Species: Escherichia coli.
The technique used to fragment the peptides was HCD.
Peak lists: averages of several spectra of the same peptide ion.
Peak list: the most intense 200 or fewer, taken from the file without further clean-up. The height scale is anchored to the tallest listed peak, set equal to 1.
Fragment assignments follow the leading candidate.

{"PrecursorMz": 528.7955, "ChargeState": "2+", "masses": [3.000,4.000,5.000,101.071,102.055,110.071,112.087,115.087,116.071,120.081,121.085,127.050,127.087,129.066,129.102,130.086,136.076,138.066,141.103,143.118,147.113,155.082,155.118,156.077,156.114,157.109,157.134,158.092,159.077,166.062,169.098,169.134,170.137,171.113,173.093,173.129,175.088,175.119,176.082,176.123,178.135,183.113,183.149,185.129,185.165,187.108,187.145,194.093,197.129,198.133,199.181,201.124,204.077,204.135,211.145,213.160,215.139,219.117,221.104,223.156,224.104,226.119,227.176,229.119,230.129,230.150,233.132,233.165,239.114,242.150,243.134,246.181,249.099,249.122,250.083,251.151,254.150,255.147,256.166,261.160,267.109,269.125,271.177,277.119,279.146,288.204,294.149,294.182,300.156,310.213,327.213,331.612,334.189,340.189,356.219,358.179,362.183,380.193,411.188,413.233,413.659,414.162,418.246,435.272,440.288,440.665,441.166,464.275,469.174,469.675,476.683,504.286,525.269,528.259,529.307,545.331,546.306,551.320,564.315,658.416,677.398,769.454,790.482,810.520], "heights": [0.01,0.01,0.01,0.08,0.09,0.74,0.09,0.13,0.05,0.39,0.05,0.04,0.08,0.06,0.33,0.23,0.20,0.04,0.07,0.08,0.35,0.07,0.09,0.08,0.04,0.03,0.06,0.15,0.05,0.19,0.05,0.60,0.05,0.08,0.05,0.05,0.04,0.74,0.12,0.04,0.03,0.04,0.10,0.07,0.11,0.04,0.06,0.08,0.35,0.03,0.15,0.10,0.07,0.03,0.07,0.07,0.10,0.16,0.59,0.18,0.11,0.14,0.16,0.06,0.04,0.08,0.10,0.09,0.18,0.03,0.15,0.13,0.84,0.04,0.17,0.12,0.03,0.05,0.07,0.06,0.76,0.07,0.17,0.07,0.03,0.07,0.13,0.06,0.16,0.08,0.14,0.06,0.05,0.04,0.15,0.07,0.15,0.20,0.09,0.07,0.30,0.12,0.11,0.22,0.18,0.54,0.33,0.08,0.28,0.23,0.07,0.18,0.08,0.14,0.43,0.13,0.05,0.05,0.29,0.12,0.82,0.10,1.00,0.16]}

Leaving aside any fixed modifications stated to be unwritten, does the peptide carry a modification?
None.

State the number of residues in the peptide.
8 residues.

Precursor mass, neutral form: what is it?
1055.576 Da, from (m/z − 1.00728) × 2.

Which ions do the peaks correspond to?
y6 (790.482) | b2-H2O (249.099) | y5 (677.398) | b2 (267.109) | y1 (175.119) | Imm-H (110.071) | Imm-F (120.081) | y4 (564.315) | y3 (435.272) | b3 (380.193) | a2 (239.114) | internal HL-CO (223.156) | y2-NH3 (271.177) | internal LL (227.176) | internal LLE (356.219) | internal LE (243.134) | y1-NH3 (158.092) | b3-H2O (362.183) | internal LL-CO (199.181) | internal HL (251.151) | y3-NH3 (418.246) | internal LE-CO (215.139) | a1 (102.055) | Imm-R-NH3 (112.087) | internal FI-CO (233.165) | y7 2+ (464.275) | y2 (288.204) | internal EF (277.119) | internal FI (261.160) | Imm-F iso1 (121.085) | y4-H2O (546.306) | internal EF-CO (249.122) | y1 iso1 (176.123) | y1-H2O (157.109)

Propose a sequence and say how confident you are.
EHLLEFIR
Match confidence: 99%

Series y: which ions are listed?
y1, y2, y3, y4, y5, y6 and y7.

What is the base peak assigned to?
m/z 790.482, ion y6, the last 6 residues (LLEFIR), charge 1+.

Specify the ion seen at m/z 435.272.
The ion observed at m/z 435.272 is y3. It represents the last 3 residues (FIR), charge 1+.